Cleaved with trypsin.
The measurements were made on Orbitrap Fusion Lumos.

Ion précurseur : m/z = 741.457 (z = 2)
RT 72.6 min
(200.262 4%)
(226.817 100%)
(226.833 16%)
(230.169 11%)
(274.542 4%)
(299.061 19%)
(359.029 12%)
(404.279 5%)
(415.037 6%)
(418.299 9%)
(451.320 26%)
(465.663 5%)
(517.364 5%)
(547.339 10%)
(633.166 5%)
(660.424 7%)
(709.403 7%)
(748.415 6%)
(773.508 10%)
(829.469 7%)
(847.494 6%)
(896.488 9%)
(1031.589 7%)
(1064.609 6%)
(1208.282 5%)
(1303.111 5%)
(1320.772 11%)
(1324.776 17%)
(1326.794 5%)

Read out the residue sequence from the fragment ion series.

The precursor, m/z 741.457 with charge state 2+, has neutral mass 1480.899 Da.

Start at 19.018 (water plus a proton) and follow the y series from the C-terminus:
y1 451.320: +432.302 = K(+304.21)
y3 709.403: +258.083 = possibly E + E
y? 1064.609: +355.206 = a gap, left open
Difference between MH+ and the last y ion: 417.30 = L/I with the terminal +304.21

From a start of one proton (1.007), the b ions read from the N-terminal end:
b1 418.299: +417.292 = L/I with the terminal +304.21
b2 547.339: +129.040 = E
b3 660.424: +113.085 = L/I
b4 773.508: +113.084 = L/I
b6 1031.589: +258.081 = possibly E + E
Whole peptide (MH+, less water) minus the last b ion: 432.31 = K(+304.21)

These steps get as far as (+304.21)-LELL[258.081 Da]K(+304.21), leaving the gaps open. Mass does not tell L from I, so L stands for either.

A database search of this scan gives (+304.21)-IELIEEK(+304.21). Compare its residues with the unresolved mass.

258.081: EE, 258.085 by calculation
Calculated mass 1480.900 Da; observed 1480.899 Da.

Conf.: high, 95%
Annotation:
b1 418.299
y1 451.320
b2 547.339
b3 660.424
y3 709.403
b4 773.508
b6 1031.589
y6 1064.609